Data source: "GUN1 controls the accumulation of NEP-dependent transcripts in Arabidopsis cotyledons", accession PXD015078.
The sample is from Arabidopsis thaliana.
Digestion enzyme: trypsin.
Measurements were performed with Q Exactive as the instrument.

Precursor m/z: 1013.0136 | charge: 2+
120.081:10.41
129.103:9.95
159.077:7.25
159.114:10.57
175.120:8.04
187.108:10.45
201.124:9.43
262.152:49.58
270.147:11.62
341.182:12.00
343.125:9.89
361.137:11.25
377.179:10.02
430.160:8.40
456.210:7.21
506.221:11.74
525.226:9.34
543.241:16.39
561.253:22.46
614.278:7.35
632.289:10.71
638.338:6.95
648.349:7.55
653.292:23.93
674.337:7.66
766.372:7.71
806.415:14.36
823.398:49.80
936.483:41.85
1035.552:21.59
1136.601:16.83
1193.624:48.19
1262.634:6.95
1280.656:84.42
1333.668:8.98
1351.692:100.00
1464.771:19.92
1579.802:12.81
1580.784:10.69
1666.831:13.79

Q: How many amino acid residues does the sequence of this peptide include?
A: Residue count: 20.

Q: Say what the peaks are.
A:
120.081 → imm F
159.077 → SA internal
175.120 → y1
201.124 → b2
262.152 → y2
270.147 → b3-H2O
341.182 → b4-H2O
361.137 → SASD internal
377.179 → y3
506.221 → y4
543.241 → b6-H2O
561.253 → b6
653.292 → y5
674.337 → b7
766.372 → y6
823.398 → y7
936.483 → y8
1035.552 → y9
1136.601 → y10
1193.624 → y11
1262.634 → y12-H2O
1280.656 → y12
1333.668 → y13-H2O
1351.692 → y13
1464.771 → y14
1579.802 → y15
1666.831 → y16

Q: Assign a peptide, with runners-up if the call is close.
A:
- LSSASDIASGTVLGLFEDSR	high, 99%

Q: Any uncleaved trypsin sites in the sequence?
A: Missed sites: 0.

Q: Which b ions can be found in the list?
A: b2, b6 and b7.